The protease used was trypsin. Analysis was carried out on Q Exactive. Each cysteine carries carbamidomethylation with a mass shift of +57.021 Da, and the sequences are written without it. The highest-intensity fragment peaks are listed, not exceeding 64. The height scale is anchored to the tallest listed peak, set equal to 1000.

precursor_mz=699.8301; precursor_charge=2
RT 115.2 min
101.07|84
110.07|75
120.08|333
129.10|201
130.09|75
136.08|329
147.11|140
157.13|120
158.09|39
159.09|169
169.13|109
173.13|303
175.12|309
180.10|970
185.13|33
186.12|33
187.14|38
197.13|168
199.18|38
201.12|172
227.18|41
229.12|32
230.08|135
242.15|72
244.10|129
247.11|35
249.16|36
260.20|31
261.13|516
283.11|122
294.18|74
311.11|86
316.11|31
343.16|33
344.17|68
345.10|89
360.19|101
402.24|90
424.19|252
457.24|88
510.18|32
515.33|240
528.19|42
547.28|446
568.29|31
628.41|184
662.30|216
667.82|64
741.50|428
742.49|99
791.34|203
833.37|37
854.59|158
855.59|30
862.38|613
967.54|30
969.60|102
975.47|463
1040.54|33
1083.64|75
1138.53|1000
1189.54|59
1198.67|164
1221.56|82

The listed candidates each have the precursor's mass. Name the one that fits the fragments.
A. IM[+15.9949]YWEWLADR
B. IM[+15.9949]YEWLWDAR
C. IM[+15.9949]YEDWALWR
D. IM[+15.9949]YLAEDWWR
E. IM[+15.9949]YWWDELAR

D - IM[+15.9949]YLAEDWWR.

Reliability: 99%
Peak labels: imm. Y = 136.08, int(LA-CO) = 157.13, y1-NH3 = 158.09, imm. W = 159.09, y1 = 175.12, int(LA) = 185.13, b2-CH4SO = 197.13, b2 = 261.13, int(M[+15.9949]Y-CO) = 283.11, int(M[+15.9949]Y) = 311.11, int(AED) = 316.11, y2-NH3 = 344.17, b3-CH4SO = 360.19, b3 = 424.19, y3 = 547.28, y4 = 662.30, y5 = 791.34, y6 = 862.38, y7 = 975.47, y8 = 1138.53, y9-CH4SO = 1221.56